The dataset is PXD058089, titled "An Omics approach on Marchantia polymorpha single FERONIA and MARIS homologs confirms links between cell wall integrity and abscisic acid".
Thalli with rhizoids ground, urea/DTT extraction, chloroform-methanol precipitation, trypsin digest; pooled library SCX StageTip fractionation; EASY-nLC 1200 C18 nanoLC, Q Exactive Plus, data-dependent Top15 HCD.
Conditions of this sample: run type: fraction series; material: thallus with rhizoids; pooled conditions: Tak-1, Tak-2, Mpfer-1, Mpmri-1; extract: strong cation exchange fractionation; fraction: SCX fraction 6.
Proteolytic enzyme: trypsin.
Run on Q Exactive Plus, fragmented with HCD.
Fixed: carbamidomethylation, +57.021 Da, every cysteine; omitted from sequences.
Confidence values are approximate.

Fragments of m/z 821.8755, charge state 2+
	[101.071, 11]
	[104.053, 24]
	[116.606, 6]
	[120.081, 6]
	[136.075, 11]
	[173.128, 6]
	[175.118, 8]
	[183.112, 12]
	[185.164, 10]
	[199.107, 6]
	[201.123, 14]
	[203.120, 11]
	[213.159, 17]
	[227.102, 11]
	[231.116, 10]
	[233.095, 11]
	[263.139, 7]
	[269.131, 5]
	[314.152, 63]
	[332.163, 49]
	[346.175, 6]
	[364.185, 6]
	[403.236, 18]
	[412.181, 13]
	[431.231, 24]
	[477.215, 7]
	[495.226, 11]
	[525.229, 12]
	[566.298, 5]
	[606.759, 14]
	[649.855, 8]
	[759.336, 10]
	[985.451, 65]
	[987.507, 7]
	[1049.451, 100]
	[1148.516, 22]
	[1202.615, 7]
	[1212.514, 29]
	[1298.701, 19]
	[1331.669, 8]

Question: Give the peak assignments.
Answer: 104.053 -> imm M | 120.081 -> imm F | 136.075 -> imm Y | 173.128 -> a2 | 175.118 -> y1 | 183.112 -> b2-H2O | 199.107 -> int(PE-CO) | 201.123 -> b2 | 203.120 -> int(MV-CO) | 227.102 -> int(PE) | 231.116 -> int(MV) | 233.095 -> int(TM) | 263.139 -> int(VY) | 314.152 -> b3-H2O | 332.163 -> b3 | 403.236 -> a4 | 412.181 -> y6++ | 431.231 -> b4 | 495.226 -> int(TMVY) | 525.229 -> y8++ | 606.759 -> y9++ | 985.451 -> y8-CH4SO | 1049.451 -> y8 | 1148.516 -> y9-CH4SO | 1212.514 -> y9

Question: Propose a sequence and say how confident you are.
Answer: VTMVYPEPFCM[Oxidation]PR (99%)

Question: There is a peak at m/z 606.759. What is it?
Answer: Ion y9++ is the peak at m/z 606.759: the last 9 residues (YPEPFCMPR), charge 2+.

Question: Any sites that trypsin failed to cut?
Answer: There are none.

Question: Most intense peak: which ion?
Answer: The m/z 1049.451 peak is y8, meaning the last 8 residues (PEPFCMPR), charge 1+.

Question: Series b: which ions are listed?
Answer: b2, b3 and b4.